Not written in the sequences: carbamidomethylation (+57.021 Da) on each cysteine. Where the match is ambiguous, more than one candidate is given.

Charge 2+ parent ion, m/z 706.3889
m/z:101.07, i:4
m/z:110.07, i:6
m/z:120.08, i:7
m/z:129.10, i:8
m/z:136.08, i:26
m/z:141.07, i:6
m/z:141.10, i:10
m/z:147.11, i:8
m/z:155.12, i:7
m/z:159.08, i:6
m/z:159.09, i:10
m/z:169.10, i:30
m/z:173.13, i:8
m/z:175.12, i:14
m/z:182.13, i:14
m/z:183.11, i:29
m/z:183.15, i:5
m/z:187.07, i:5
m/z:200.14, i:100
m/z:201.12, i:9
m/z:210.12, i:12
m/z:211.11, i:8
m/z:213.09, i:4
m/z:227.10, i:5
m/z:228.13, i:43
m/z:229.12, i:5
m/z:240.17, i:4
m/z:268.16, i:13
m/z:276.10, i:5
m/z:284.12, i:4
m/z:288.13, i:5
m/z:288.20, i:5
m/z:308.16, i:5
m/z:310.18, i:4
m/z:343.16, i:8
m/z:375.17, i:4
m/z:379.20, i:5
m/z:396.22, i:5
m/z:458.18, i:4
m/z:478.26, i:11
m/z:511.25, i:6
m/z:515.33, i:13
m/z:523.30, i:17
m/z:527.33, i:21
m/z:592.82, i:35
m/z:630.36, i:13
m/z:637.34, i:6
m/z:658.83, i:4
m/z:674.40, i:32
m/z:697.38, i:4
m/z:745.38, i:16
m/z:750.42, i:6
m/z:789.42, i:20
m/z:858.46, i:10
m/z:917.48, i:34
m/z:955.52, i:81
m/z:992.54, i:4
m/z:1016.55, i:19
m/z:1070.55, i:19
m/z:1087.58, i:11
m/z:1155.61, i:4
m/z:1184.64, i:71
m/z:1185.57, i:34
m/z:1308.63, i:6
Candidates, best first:
#1 QVPAVQDFPAALR (confidence 0.99)
PTMs: none
Monoisotopic mass: 1410.7619 Da
Error: +0.9 ppm
Intensity explained: 55%
Bonds covered: 9 of 12
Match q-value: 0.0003
Neutral mass: 1410.763 Da
Interpreted peaks:
- 200.14: a2
- 1184.64: y11
- 228.13: b2
- 592.82: y11^2+
- 917.48: y8
- 674.40: y6
- 169.10: PA internal
- 527.33: y5
- 789.42: y7
- 1016.55: y9
- 175.12: y1
- 268.16: VPA internal
- 210.12: b2-H2O
- 478.26: b5-NH3
- 1087.58: y10
- 141.10: PA-CO internal
- 211.11: b2-NH3
- 120.08: Imm-F
- 511.25: PAVQD internal
- 288.20: y2
- 308.16: b3-NH3
- 379.20: b4-NH3
- 396.22: b4
- 697.38: precursor-H2O^2+
- 101.07: a1
Probably mixed in: NLDDPIDDVQLR (2+), giving b3 343.16, b4 458.18, y4 515.33, y5 630.36, y6 745.38, y7 858.46, y8 955.52, y9 1070.55, y10 1185.57

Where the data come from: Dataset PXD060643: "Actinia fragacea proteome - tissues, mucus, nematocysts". Species of origin: Actinia fragacea. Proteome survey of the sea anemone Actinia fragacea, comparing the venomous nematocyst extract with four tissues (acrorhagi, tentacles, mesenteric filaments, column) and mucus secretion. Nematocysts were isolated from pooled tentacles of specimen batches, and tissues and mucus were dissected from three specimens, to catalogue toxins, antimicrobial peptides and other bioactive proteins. The proteins underwent trypsin digestion. The instrument in this experiment was Q Exactive HF.